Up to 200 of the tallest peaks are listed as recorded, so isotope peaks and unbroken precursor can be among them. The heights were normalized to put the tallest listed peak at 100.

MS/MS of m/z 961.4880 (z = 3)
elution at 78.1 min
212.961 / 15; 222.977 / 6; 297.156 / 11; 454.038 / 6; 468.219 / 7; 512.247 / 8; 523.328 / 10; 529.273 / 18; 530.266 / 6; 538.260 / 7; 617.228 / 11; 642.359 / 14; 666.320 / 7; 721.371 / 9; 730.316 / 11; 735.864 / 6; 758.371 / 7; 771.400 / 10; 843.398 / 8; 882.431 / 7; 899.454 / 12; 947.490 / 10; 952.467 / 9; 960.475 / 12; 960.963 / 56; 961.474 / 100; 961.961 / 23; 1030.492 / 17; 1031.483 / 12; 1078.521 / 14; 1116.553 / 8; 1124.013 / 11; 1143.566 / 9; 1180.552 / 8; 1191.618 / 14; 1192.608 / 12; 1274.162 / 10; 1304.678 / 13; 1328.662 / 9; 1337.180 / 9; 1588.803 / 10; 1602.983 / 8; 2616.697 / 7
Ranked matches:
* LPAGALLGEENKGYYYLMQELPQER	90%
Formula: C130H200N32O40S
Calculated monoisotopic mass: 2881.4320 Da
Error: +3.5 ppm
Share of listed intensity explained: 41%
Backbone bonds with an ion: 8 of 24
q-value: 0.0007
Taxon: Bos taurus
Precursor neutral mass: 2881.442 Da
Matched peaks:
  297.156 int PAGA
  512.247 y4-NH3
  523.328 b6
  529.273 y4
  642.359 y5
  771.400 y6
  882.431 y7-NH3
  899.454 y7
  961.474 precursor 3+
  1030.492 y8
  1124.013 y18 2+
  1143.566 y9
  1180.552 y19 2+

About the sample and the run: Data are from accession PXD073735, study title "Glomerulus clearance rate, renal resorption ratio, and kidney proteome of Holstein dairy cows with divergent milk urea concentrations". Sample from Bos taurus. Experimental condition: strain: German Holstein; material: kidney cortex and medulla; medium: total mixed ration, 15% crude protein. Cleaved with trypsin. The mass spectrometer was Q Exactive HF.